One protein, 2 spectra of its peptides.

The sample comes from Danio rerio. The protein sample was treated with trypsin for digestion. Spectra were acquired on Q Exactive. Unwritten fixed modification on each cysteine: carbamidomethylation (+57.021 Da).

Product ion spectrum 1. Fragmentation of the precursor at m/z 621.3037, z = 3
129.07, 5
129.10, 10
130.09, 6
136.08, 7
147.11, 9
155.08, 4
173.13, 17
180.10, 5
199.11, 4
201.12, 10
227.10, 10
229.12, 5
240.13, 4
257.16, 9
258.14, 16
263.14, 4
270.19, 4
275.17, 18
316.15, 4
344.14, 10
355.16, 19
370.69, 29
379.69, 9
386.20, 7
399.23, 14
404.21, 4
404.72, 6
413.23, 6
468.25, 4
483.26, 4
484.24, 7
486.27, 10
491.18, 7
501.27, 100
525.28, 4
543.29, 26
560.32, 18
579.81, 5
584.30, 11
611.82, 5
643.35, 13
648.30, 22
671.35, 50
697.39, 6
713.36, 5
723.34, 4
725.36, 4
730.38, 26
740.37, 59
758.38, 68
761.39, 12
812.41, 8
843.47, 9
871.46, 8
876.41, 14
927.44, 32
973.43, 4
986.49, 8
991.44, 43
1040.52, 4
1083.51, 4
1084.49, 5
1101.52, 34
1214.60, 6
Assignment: RLESGQSIDDLM(ox)PEQK 99%
Explained peaks: 129.10: y1-H2O; 130.09: y1-NH3; 147.11: y1; 173.13: internal-SI-CO; 199.11: internal-PE-CO; 201.12: internal-SI; 227.10: internal-PE; 229.12: internal-ID; 257.16: y2-H2O; 258.14: y2-NH3; 263.14: b5-H2O^2; 270.19: b2; 275.17: y2; 316.15: internal-SID; 344.14: internal-IDD; 355.16: internal-PEQ; 370.69: b7-H2O^2; 379.69: b7^2; 386.20: y3-H2O; 399.23: b3; 404.21: y3; 468.25: b4-H2O; 483.26: y4-H2O; 484.24: y4-NH3; 486.27: b4; 491.18: internal-DDLM(ox); 501.27: y4; 525.28: b5-H2O; 543.29: b5; 584.30: y5-CH4SO; 643.35: a6; 648.30: y5; 671.35: b6; 697.39: y6-CH4SO; 730.38: a7; 740.37: b7-H2O; 758.38: b7; 761.39: y6; 812.41: y7-CH4SO; 843.47: a8; 871.46: b8; 876.41: y7; 927.44: y8-CH4SO; 973.43: y8-H2O; 986.49: b9; 991.44: y8; 1040.52: y9-CH4SO; 1083.51: b10-H2O; 1084.49: b10-NH3; 1101.52: b10; 1214.60: b11

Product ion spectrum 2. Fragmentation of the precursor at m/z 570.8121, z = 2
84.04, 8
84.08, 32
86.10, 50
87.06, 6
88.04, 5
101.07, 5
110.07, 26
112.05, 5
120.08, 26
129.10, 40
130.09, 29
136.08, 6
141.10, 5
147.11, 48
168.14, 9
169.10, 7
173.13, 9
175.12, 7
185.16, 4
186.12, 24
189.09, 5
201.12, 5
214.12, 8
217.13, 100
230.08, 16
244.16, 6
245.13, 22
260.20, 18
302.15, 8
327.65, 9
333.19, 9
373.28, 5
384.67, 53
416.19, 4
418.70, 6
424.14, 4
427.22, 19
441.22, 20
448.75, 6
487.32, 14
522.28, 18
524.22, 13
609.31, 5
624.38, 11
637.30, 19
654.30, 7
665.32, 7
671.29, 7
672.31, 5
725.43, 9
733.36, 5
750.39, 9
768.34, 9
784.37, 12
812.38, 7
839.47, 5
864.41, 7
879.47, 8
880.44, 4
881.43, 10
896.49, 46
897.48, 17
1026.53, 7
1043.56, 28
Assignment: PFGNTHNLLK 99%
Explained peaks: 84.08: imm(K-NH3); 86.10: imm(L/I); 87.06: imm(N); 110.07: imm(H); 120.08: imm(F); 129.10: y1-H2O; 130.09: y1-NH3; 147.11: y1; 217.13: a2; 245.13: b2; 260.20: y2; 302.15: b3; 327.65: b6^2; 373.28: y3; 384.67: b7^2; 416.19: b4; 441.22: b8^2; 448.75: y8^2; 487.32: y4; 522.28: y9^2; 624.38: y5; 654.30: b6; 725.43: y6; 768.34: b7; 839.47: y7; 864.41: b8-NH3; 879.47: y8-NH3; 881.43: b8; 896.49: y8; 1026.53: y9-NH3; 1043.56: y9

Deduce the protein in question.
creatine kinase (ckbb, Q8AY63).

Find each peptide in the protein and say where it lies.
PFGNTHNLLK (2-11), RLESGQSIDDLMPEQK (366-381).

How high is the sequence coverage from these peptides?
26 of 381 residues; coverage 7%.